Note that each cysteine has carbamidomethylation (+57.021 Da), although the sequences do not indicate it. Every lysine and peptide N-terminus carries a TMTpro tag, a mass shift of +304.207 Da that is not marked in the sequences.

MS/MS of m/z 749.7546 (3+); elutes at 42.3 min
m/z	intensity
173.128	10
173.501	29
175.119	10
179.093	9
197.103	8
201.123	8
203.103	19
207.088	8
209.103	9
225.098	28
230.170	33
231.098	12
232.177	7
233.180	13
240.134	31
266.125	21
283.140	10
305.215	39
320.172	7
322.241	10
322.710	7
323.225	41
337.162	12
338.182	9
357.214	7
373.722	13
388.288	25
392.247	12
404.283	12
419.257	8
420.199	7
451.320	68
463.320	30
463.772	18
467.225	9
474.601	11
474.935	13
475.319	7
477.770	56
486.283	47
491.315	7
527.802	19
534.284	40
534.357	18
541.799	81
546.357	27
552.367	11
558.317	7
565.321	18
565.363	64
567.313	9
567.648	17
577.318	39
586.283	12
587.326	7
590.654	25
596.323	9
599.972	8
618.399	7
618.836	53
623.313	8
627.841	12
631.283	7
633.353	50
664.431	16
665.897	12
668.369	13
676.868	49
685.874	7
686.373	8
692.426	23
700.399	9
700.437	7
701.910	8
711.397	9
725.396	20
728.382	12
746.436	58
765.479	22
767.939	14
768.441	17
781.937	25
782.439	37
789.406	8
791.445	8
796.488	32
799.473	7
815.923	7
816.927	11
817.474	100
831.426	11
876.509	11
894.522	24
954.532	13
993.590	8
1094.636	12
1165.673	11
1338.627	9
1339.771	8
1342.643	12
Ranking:
#1 NDVLAHQATVETVNK	0.99
Modified residues: only the fixed ones; Chemical formula: C85[13C]14H165N23[15N]4O31; Bonds covered: 14 of 14; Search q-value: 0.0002; Protein: Microtubule-actin cross-linking factor 1 (Macf1, D3ZHV2); Protein positions: 4313-4327; Organism: Rattus norvegicus; Precursor neutral mass: 2246.242 Da
Identified fragments: 305.215: tag ion; 337.162: int AHQ; 419.257: b1; 451.320: y1; 477.770: b6++; 534.284: b2; 541.799: b7++; 565.363: y2; 577.318: b8++; 618.836: b9-H2O++; 627.841: b9++; 633.353: b3; 664.431: y3; 668.369: b10-H2O++; 746.436: b4; 765.479: y4; 817.474: b5; 876.509: y5-H2O; 894.522: y5; 954.532: b6; 993.590: y6; 1094.636: y7; 1165.673: y8

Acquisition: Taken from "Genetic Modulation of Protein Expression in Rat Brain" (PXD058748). Sample organism: Rattus norvegicus. Recorded for this sample: material: whole brain. Proteolytic enzyme: trypsin. The instrument in this experiment was Orbitrap Fusion; ions were fragmented by HCD.